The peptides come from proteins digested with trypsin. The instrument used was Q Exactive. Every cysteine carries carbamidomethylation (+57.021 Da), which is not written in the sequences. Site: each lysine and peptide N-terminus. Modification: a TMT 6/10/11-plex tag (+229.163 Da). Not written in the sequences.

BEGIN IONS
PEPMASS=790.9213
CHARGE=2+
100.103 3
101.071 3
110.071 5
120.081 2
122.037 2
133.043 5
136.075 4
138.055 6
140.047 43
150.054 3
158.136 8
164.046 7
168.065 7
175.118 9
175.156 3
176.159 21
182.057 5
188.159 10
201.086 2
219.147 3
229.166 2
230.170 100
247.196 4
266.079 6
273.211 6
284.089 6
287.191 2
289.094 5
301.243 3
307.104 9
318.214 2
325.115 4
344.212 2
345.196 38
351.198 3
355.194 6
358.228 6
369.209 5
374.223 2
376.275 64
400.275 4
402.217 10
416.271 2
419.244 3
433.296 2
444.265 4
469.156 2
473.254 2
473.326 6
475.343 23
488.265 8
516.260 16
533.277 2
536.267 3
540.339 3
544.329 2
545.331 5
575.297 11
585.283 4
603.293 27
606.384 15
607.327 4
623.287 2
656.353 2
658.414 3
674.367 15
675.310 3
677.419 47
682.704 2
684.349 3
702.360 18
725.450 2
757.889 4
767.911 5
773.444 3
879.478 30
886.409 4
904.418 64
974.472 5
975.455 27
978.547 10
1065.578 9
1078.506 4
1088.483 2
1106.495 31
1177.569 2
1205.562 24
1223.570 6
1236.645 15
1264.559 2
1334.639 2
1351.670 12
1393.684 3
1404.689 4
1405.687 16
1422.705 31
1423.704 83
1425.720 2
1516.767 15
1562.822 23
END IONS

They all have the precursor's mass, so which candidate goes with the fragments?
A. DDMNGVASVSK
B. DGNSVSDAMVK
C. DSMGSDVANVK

DGNSVSDAMVK, candidate B.

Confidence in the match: high
Fragment annotation:
y_1: 376.28
y_2: 475.34
y_3: 606.38
y_4: 677.42
y_6: 879.48
y_7: 978.55
y_8: 1065.58
y_10: 1236.65
b_1: 345.20
b_2: 402.22
b_3: 516.26
b_4: 603.29
b_5: 702.36
b_7: 904.42
b_8: 975.46
b_9: 1106.50
b_10: 1205.56
b_4-H2O: 585.28
b_5-H2O: 684.35
b_7-H2O: 886.41
b_9-H2O: 1088.48
a_2: 374.22
a_3: 488.27
a_4: 575.30
a_5: 674.37
a_9: 1078.51
a_10: 1177.57
cleaved tag: 230.17